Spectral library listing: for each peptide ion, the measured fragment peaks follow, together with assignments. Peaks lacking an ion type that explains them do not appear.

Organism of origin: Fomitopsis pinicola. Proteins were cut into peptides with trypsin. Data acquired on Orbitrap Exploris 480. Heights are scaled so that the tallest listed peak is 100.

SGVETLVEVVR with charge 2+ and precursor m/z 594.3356
145.061 | 12% b2 / 175.120 | 31% y1 / 244.130 | 34% b3 / 373.174 | 12% b4 / 373.255 | 13% y3 /
502.298 | 22% y4 / 601.365 | 73% y5 / 714.453 | 41% y6 / 815.501 | 70% y7 / 926.539 | 20% y8-H2O /
927.524 | 16% y8-NH3 / 944.539 | 100% y8
How sure: near certain

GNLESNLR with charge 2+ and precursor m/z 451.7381
155.045 | 18% b2-NH3 / 172.072 | 64% b2 / 175.119 | 50% y1 / 257.162 | 11% a3 / 285.157 | 15% b3 /
402.245 | 10% y3 / 489.277 | 100% y4 / 618.316 | 78% y5 / 731.401 | 40% y6
How sure: near certain

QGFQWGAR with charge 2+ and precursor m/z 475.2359
120.081 | 100% Imm-F / 158.092 | 14% a2 / 159.091 | 11% Imm-W / 168.077 | 13% b2-H2O / 175.119 | 70% y1 /
186.088 | 9% b2 / 303.179 | 28% y3 / 466.234 | 33% parent-H2O 2+ / 489.255 | 27% y4 / 600.291 | 20% y5-NH3 /
617.312 | 15% y5 / 764.385 | 12% y6 / 821.403 | 13% y7 / 949.459 | 22% parent
How sure: near certain

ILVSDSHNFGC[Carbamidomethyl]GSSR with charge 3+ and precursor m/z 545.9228
120.081 | 41% Imm-F / 175.120 | 24% y1 / 199.181 | 100% a2 / 227.174 | 42% b2 / 554.737 | 32% y10 2+ /
623.261 | 28% y6 / 655.762 | 29% y12 2+ / 705.297 | 82% y13 2+ / 770.318 | 23% y7 / 884.373 | 61% y8
How sure: near certain